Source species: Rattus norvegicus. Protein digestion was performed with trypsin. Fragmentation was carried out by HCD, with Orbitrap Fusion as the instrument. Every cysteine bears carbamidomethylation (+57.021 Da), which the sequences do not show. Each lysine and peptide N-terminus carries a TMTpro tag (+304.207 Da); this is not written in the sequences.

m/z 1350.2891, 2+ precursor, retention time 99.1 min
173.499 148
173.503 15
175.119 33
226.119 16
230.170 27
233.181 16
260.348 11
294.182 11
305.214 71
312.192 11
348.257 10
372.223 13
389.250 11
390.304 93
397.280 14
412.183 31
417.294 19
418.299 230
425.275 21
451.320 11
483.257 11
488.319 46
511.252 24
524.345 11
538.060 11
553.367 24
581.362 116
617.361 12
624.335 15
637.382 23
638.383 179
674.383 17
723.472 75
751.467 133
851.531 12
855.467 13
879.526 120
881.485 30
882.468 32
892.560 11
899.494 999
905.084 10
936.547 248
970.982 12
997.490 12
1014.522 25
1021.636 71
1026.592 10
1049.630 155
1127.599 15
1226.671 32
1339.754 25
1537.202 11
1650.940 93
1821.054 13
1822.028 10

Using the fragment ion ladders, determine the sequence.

Given a precursor m/z of 1350.2891 and a charge of 2+, the neutral mass equals 2698.564 Da.

y series read C-terminus first; origin at water plus a proton (19.018):
y1 175.119: +156.101 = R
y3 389.250: +214.131 = perhaps L/I + T (order unknown)
y4 488.319: +99.069 = V
y5 617.361: +129.042 = E
y6 674.383: +57.022 = G
y8 899.494: +225.111 = perhaps P + Q (order unknown)
y9 1014.522: +115.028 = D
y10 1127.599: +113.077 = L/I
y11 1226.671: +99.072 = V
y12 1339.754: +113.083 = L/I
y ion 1650.940: +311.186 = unidentified residues
y ion 1821.054: +170.114 = perhaps A + V, or G + L/I (order unknown)
Remaining mass between the last y ion and MH+: 878.52 = unidentified residues

b ions, from the N-terminus, starting at a proton (1.007):
b1 418.299: +417.292 = L/I with the terminal +304.21
b2 581.362: +163.063 = Y
b3 638.383: +57.021 = G
b4 751.467: +113.084 = L/I
b5 879.526: +128.059 = Q
b6 936.547: +57.021 = G
b7 1049.630: +113.083 = L/I

Partial sequence: LYGLQGL<gap 311.186>LVLD<gap 225.111>GEV<gap 214.131>R. L is written for L/I.

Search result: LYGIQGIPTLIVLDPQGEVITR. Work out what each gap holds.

- PTL: calculated 311.185, observed 311.186
- PQ: calculated 225.111, observed 225.111
- IT: calculated 214.132, observed 214.131
The whole peptide comes to 2698.559 Da, against 2698.564 measured.

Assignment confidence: 99%
Peak annotations: 175.12 y1, 226.12 int PQ, 294.18 int IPT-H2O, 305.21 tag ion, 312.19 int IPT, 372.22 y3-NH3, 389.25 y3, 390.30 a1, 412.18 int PQGE, 418.30 b1, 425.28 int IPTL, 488.32 y4, 511.25 int PQGEV, 524.35 int PTLIV, 553.37 a2, 581.36 b2, 617.36 y5, 624.34 int PQGEVI, 638.38 b3, 674.38 y6, 723.47 a4, 751.47 b4, 851.53 a5, 879.53 b5, 881.49 y8-H2O, 882.47 y8-NH3, 899.49 y8, 936.55 b6, 997.49 y9-NH3, 1014.52 y9, 1021.64 a7, 1049.63 b7, 1127.60 y10, 1226.67 y11, 1339.75 y12, 1650.94 y15, 1821.05 y17